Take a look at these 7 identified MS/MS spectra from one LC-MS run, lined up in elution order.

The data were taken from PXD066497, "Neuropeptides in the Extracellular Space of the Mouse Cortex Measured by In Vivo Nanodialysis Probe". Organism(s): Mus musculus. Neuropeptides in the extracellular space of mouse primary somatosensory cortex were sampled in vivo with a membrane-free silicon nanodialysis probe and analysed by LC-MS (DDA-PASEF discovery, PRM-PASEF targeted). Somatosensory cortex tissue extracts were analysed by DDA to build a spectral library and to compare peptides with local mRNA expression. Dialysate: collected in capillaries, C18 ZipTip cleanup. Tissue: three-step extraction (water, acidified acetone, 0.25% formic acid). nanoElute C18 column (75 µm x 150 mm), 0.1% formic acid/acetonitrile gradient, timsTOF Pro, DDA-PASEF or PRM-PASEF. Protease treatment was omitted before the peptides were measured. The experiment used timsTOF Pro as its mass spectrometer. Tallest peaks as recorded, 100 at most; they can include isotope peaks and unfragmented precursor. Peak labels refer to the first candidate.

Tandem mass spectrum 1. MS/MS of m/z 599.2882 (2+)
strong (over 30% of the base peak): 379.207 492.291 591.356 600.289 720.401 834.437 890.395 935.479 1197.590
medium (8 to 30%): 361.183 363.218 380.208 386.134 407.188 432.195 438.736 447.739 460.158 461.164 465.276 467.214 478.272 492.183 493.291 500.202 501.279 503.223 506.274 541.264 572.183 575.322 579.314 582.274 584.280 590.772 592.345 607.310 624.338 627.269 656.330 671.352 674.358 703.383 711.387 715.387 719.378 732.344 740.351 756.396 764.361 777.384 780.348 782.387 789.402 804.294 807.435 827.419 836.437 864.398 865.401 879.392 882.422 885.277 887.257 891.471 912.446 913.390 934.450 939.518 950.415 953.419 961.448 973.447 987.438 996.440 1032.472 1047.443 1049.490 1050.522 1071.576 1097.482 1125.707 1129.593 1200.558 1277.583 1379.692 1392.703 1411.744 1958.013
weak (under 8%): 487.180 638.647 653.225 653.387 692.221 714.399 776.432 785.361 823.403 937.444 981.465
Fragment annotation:
* 379.207 = b3 +IHQ
* 492.291 = b4 +L
* 591.356 = b5 +V
* 720.401 = b6 +E
* 834.437 = b7 +N
* 935.479 = b8 +T
* 1050.522 = b9 +D
* 460.158 = y4-H2O
* 703.383 = b6-NH3
* 590.772 = p-NH3 2+
* 478.272 = int(HQLV)
* 380.208 = b3 M+1
* 493.291 = b4 M+1
Assignment: IHQLVENTDE
Estimated confidence: fairly high, 95%
Could also be: nothing close

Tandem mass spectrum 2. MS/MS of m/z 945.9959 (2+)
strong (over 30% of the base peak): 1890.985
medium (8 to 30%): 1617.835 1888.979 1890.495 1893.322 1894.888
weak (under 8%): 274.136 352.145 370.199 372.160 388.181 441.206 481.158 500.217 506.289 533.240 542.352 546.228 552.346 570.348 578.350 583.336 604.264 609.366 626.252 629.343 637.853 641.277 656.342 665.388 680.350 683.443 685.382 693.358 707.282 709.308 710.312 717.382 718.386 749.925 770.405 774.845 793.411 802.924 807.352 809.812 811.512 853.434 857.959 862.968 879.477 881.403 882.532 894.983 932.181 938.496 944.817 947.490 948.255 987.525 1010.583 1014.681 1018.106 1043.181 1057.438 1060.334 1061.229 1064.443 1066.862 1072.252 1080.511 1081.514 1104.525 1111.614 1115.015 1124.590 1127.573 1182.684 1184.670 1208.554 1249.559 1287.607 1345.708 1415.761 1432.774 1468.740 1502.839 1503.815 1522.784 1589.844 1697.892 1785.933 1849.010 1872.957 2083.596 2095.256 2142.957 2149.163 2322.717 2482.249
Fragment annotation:
* 274.136 = y3 +PAS
* 388.181 = y4 +N
* 709.308 = y7 +YSA
* 881.403 = y9 +TA
* 1208.554 = y12 +QAQ
* 570.348 = b5
* 683.443 = b6 +I
* 811.512 = b7 +Q
* 882.532 = b8 +A
* 1010.583 = b9 +Q
* 1182.684 = b11 +TA
* 1432.774 = b13 +YS
* 1503.815 = b14 +A
* 1617.835 = b15 +N
* 857.959 = b16 2+ +P
* 1785.933 = b17 +A
* 441.206 = y5-H2O
* 552.346 = b5-H2O
* 583.336 = b11-NH3 2+
* 1415.761 = b13-NH3
* 1697.892 = b16-NH3
* 1589.844 = a15
* 1890.985 = p
Assignment: KVDKVIQAQTAYSANPAS
Estimated confidence: fairly high, 90%
Could also be: nothing close

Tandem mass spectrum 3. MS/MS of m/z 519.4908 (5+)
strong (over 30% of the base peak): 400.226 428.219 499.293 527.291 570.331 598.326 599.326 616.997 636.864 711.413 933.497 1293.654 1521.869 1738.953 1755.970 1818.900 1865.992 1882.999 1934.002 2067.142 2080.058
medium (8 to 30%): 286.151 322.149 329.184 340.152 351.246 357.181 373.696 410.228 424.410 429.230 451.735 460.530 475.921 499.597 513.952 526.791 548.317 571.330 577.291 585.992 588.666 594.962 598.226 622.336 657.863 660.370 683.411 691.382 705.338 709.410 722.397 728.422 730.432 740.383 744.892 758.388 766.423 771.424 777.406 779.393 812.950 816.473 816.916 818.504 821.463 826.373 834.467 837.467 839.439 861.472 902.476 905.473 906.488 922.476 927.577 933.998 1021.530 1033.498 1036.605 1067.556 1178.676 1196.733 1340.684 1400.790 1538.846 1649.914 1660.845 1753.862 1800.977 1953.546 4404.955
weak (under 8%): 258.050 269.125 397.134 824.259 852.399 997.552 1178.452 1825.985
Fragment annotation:
* 577.291 = y6
* 513.952 = y13 3+
* 834.467 = y14 2+ +Q
* 1882.999 = y16 +QS
* 2067.142 = y18 +AI
* 286.151 = b2 +ER
* 357.181 = b3 +A
* 428.219 = b4 +A
* 527.291 = b5 +V
* 598.326 = b6 +A
* 711.413 = b7 +I
* 1521.869 = y13-H2O
* 1649.914 = y14-H2O
* 1865.992 = y16-NH3
* 933.497 = y16-NH3 2+
* 269.125 = b2-NH3
* 821.463 = b8-H2O
* 1340.684 = b12-NH3
* 400.226 = a4
* 499.293 = a5
* 570.331 = a6
* 571.330 = a6 M+1
* 599.326 = b6 M+1
* 933.998 = y16-NH3 2+ M+1
Assignment: ERAAVAIQSQFRKFQKKKAGSQS
Estimated confidence: fairly high, 90%
Could also be: nothing close

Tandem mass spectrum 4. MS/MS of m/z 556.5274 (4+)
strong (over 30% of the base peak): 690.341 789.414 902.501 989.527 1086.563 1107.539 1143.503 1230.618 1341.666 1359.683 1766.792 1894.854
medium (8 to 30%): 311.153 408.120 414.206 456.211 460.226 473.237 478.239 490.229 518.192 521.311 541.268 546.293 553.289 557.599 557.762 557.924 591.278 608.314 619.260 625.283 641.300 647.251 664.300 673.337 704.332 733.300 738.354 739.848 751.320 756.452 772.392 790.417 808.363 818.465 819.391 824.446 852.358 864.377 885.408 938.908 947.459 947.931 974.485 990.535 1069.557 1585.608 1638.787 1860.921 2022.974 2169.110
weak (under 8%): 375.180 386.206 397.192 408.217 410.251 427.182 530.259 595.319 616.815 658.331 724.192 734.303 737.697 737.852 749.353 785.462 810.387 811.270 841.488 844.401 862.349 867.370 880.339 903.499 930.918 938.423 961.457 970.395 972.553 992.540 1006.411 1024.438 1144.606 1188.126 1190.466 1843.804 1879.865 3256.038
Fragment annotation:
* 397.192 = y3 +KCF
* 553.289 = y4 +R
* 690.341 = y5 +H
* 789.414 = y6 +V
* 902.501 = y7 +I
* 989.527 = y8 +S
* 1086.563 = y9 +P
* 1230.618 = y11 +SG
* 1359.683 = y12 +E
* 737.852 = y13 2+ +D
* 819.391 = y14 2+ +Y
* 1766.792 = y15 +E
* 1894.854 = y16 +Q
* 947.931 = y16 2+
* 2022.974 = y17 +K
* 673.337 = y5-NH3
* 772.392 = y6-NH3
* 1069.557 = y9-NH3
* 1341.666 = y12-H2O
* 810.387 = y14-H2O 2+
* 790.417 = y6 M+1
* 903.499 = y7 M+1
* 990.535 = y8 M+1
Assignment: ISKQEYDESGPSIVHRKCF
Estimated confidence: high, 99%
Could also be: nothing close

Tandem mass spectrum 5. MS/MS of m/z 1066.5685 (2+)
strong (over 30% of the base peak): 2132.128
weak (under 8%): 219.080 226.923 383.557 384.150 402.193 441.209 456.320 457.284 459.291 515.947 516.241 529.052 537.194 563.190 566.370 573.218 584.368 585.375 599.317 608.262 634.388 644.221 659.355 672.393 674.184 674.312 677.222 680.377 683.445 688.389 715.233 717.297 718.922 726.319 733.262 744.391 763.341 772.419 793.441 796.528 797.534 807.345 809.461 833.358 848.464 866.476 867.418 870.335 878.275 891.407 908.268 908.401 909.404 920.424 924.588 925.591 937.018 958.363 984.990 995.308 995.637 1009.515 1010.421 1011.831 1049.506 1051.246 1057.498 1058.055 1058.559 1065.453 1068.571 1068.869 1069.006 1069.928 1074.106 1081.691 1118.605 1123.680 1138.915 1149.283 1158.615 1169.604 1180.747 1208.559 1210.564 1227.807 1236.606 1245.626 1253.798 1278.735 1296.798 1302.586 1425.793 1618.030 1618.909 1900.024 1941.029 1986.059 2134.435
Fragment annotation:
* 402.193 = y4
* 516.241 = y5 +N
* 674.312 = y7 +SA
* 908.401 = y9 +AY
* 1208.559 = y12 +AQT
* 584.368 = b5
* 683.445 = b6 +V
* 796.528 = b7 +I
* 924.588 = b8 +Q
* 1123.680 = b10 +AQ
* 1986.059 = b19
* 566.370 = b5-H2O
* 1278.735 = b12-NH3
* 1058.055 = p-NH3 2+
* 2132.128 = p
* 797.534 = b7 M+1
* 909.404 = y9 M+1
* 925.591 = b8 M+1
* 1058.559 = p-NH3 2+ M+1
Assignment: LKVDKVIQAQTAYSANPASQ
Estimated confidence: fairly high, 90%
Could also be: nothing close

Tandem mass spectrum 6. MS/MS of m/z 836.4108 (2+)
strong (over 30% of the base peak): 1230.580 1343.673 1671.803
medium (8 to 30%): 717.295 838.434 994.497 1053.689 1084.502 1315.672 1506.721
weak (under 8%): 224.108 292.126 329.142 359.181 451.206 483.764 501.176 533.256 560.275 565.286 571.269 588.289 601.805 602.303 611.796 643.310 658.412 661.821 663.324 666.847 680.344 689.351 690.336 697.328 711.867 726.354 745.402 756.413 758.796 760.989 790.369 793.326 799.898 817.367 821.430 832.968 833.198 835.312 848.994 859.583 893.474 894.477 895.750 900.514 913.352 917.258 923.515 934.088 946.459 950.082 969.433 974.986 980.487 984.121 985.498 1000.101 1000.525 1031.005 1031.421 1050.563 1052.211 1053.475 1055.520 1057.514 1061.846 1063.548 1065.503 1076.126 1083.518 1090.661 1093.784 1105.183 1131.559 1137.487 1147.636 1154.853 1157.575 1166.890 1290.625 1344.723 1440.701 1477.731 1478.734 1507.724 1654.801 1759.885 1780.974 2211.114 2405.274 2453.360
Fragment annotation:
* 329.142 = y2 +YF
* 726.354 = y5 +HFI
* 661.821 = y10 2+
* 588.289 = b5
* 946.459 = b8 +ETK
* 1083.518 = b9 +H
* 1230.580 = b10 +F
* 1343.673 = b11 +I
* 1506.721 = b12 +Y
* 602.303 = y9-H2O 2+
* 1065.503 = b9-H2O
* 533.256 = b9-H2O 2+
* 663.324 = b11-H2O 2+
* 560.275 = a5
* 1055.520 = a9
* 1315.672 = a11
* 1478.734 = a12
* 1671.803 = p
* 1507.724 = b12 M+1
Assignment: SYVTHETKHFIYF
Estimated confidence: fairly high, 85%
Could also be: nothing close

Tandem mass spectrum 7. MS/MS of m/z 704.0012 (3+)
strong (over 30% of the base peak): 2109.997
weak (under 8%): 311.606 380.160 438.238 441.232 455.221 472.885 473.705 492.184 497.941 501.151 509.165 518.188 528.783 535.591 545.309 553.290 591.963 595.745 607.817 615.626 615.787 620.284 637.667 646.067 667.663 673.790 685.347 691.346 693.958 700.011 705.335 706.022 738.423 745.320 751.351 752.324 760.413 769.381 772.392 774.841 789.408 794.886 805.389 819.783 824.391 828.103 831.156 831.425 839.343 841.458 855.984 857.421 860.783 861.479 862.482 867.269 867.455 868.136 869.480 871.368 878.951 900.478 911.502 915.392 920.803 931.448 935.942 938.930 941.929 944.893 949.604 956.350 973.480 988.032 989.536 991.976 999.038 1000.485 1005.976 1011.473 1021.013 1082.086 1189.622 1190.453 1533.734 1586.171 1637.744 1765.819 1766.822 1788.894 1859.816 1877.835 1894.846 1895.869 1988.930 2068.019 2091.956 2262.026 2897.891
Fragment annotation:
* 553.290 = y4
* 789.408 = y6 +VH
* 989.536 = y8 +SI
* 1637.744 = y14
* 1766.822 = y15 +E
* 1894.846 = y16 +Q
* 857.421 = b15 2+
* 380.160 = y3-NH3
* 772.392 = y6-NH3
* 1877.835 = y16-NH3
* 938.930 = y16-H2O 2+
* 455.221 = b4-H2O
* 595.745 = b11-H2O 2+
* 2109.997 = p
Assignment: SKQEYDESGPSIVHRKCF
Estimated confidence: fairly high, 90%
Could also be: nothing close